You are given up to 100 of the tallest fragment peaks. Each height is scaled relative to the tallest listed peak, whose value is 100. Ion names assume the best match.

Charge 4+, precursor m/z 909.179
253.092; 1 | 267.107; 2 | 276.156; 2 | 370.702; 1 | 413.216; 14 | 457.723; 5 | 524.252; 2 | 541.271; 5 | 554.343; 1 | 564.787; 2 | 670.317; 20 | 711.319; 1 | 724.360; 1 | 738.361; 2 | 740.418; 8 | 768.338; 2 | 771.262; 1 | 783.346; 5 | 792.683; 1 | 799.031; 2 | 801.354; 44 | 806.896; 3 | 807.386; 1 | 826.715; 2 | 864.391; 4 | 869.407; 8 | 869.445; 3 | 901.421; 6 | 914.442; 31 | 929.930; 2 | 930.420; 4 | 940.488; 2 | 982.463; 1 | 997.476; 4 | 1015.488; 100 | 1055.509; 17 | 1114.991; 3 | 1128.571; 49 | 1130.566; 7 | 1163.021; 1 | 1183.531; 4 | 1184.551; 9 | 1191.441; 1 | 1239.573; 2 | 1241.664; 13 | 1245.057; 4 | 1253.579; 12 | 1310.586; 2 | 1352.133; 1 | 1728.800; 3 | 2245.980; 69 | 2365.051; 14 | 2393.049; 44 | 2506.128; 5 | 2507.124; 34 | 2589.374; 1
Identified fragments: y8 1015.49; b20 2245.98; y9 1128.57; b21 2393.05; y6 801.35; y7 914.44; y5 670.32; b10 1055.51; y3 413.22; a21 2365.05; y10 1241.66; b22(2+) 1253.58; b11 1184.55; b7 740.42; y4 541.27; y7(2+) 457.72; b22 2506.13; y6-18 783.35; b22-17(2+) 1245.06; y8-18 997.48; b15(2+) 864.39; b14(2+) 806.90; b8 869.45; b20-17(2+) 1114.99; y4-17 524.25; y9(2+) 564.79; b16(2+) 929.93; int. HE 267.11; y2 276.16; b13(2+) 738.36; b9 940.49; b5 554.34; b24-17(2+) 1352.13; int. HD 253.09; b7(2+) 370.70
Hits:
#1 ILRGNADEADEKYHDMGTNDFLITLMEQHEK (0.99)
Modifications: none; Elemental formula: C155H241N43O54S2; Calculated monoisotopic mass: 3632.6875 Da; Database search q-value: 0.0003; Protein match: Ferritin, Dps family protein (dps4, A0A060HPT9); Residues: 132-162; Taxon: Nitrososphaera viennensis

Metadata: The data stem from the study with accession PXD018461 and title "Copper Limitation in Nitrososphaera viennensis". The specimen is from Nitrososphaera viennensis EN76. Recorded for this sample: strain: EN76; material: cells; treatment: copper limitation (TETA chelator); time: 13 days; extract: TRIzol protein extract. Peptides were produced with trypsin as the protease. Run on Q Exactive Plus. Charge deconvolution was applied to those fragments whose charge was readable.